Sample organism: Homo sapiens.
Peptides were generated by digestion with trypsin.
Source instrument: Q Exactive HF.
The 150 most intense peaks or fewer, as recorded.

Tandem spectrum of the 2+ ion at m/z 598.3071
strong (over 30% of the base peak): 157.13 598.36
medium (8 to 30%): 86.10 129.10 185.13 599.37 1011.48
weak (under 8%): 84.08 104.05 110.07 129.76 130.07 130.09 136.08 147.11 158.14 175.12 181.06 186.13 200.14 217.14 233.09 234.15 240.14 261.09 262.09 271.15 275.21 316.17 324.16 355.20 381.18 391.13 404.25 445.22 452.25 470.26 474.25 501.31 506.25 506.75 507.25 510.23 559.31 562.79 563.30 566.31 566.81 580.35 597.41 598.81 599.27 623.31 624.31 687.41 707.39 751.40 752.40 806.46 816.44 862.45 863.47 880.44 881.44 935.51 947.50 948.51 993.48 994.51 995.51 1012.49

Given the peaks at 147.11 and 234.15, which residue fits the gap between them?
Peak-to-peak difference 87.04; matches serine (S), residue mass 87.03.

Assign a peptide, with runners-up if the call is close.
{"AIMEKLEM[Oxidation]SK": "99%"}

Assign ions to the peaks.
mz,ion
157.13,a(2)
129.10,y(1)-H2O
185.13,b(2)
1011.48,y(8)
86.10,immonium L/I
880.44,y(7)
623.31,y(5)
104.05,immonium M
506.25,y(8)²⁺
1012.49,y(8) iso1
751.40,y(6)
84.08,immonium K-NH3
566.31,parent-CH4SO²⁺
816.44,y(7)-CH4SO
261.09,internal ME
566.81,parent-CH4SO²⁺ iso1
147.11,y(1)
506.75,y(8)²⁺ iso1
510.23,y(4)
234.15,y(2)
381.18,y(3)
752.40,y(6) iso1
881.44,y(7) iso1
474.25,y(8)-CH4SO²⁺
316.17,b(3)
507.25,y(8)²⁺ iso2
559.31,y(5)-CH4SO
993.48,y(8)-H2O
562.79,y(9)²⁺
130.09,y(1)-NH3
624.31,y(5) iso1
158.14,a(2) iso1
233.09,internal ME-CO
186.13,b(2) iso1

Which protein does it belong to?
Plasma protease C1 inhibitor (SERPING1, P05155), residues 381 to 390.

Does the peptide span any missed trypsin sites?
Yes, 1: after K5.

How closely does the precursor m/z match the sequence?
Theoretical m/z = 598.3067, thus error = +0.7 ppm.

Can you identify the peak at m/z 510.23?
At m/z 510.23 the ion is y(4), which denotes the last 4 residues (EMSK), charge 1+.